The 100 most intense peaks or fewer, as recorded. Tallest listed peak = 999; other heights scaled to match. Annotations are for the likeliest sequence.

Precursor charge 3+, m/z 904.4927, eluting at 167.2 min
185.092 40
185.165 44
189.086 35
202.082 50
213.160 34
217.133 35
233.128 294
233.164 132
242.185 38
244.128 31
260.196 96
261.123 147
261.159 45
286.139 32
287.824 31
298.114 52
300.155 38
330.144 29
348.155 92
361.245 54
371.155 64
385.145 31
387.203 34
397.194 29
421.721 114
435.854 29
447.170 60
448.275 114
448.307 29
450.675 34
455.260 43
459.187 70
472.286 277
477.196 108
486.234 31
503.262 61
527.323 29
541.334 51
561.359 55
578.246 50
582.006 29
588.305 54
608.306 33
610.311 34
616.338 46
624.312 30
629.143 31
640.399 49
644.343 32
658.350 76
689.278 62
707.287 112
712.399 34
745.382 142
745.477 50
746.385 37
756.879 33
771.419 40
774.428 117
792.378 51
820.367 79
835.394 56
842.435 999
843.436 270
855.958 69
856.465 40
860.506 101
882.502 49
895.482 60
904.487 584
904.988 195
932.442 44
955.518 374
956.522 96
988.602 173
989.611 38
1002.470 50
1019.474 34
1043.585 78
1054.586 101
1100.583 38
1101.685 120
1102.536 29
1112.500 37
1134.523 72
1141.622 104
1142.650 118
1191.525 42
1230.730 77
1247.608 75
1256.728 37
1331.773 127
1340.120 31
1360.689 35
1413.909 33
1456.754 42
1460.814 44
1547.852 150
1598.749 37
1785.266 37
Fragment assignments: y4 472.29, y6 658.35, y7 745.38, y8 842.44, y8++ 421.72, y9 955.52, y10 1054.59, y11 1141.62, b2 261.16, b5 503.26, b6 616.34, b10 1043.59, b11 1142.65, y4-NH3 455.26, b5-NH3 486.23, b7-NH3 712.40, a2 233.16, int DAV 286.14, int PSGE 371.16, y7 isotope 746.39, y8 isotope 843.44, y9 isotope 956.52
Assignment: FLGNAILKDAVLSNNSVLPSGEPVTR (firm, 99%)
Modifications: none
Elemental formula: C120H199N33O38
Calculated mass: 2710.4654 Da
Intensity explained: 38%
Bond coverage: 12 of 25
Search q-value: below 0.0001
Protein: Pentapeptide repeat family protein (CT2067, Q8KAT8)
Precursor neutral mass: 2710.456 Da
Order taken from the database: F1-L2, G3-A5, L7-A10, L12-N15, G21-E22, P23-R26

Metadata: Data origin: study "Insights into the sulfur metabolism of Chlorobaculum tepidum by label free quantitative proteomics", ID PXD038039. Sample: Chlorobaculum tepidum TLS. Sample conditions: material: whole cell lysate; time: 40 hours post incubation. The proteins underwent trypsin digestion. The data were collected using HCD fragmentation.